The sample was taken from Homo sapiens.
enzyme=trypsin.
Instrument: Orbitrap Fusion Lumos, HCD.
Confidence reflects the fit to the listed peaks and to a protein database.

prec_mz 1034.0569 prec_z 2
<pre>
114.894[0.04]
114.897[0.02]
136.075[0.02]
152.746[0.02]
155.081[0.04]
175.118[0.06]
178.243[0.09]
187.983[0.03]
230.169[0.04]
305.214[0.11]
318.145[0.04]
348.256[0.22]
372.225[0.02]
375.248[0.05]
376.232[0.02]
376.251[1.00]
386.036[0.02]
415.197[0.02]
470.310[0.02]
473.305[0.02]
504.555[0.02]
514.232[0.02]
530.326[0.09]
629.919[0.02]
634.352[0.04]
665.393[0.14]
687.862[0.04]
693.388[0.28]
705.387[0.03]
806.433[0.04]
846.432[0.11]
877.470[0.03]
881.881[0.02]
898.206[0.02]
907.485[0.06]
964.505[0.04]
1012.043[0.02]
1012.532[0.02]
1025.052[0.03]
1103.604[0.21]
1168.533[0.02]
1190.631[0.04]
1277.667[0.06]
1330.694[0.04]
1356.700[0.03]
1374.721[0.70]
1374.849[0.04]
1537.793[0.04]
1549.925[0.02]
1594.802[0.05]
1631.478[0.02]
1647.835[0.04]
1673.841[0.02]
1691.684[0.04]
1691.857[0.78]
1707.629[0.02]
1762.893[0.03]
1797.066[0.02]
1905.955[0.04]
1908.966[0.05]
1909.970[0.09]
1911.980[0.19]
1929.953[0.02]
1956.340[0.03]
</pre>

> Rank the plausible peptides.
[TMTpro]-APGYPSSPVTTASGTTLR
Estimated confidence: 0.99
Also possible: none

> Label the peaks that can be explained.
mz,ion
136.075,imm. Y
155.081,internal PG
175.118,y1
305.214,cleaved tag
318.145,internal PGY
348.256,a1
372.225,y3-17
376.251,b1
415.197,internal PGYP
473.305,b2
530.326,b3
634.352,y6
665.393,a4
687.862,y14^2
693.388,b4
705.387,y7
806.433,y8
846.432,y17^2
877.470,b6
907.485,y9
964.505,b7
1025.052,precursor-18^2
1103.604,y11
1190.631,y12
1277.667,y13
1356.700,y14-18
1374.721,y14
1537.793,y15
1594.802,y16
1673.841,y17-18
1691.857,y17

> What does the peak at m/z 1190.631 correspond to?
Ion: y12. m/z: 1190.631. Corresponds to the last 12 residues (SPVTTASGTTLR), charge 1+.

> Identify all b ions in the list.
b1, b2, b3, b4, b6 and b7.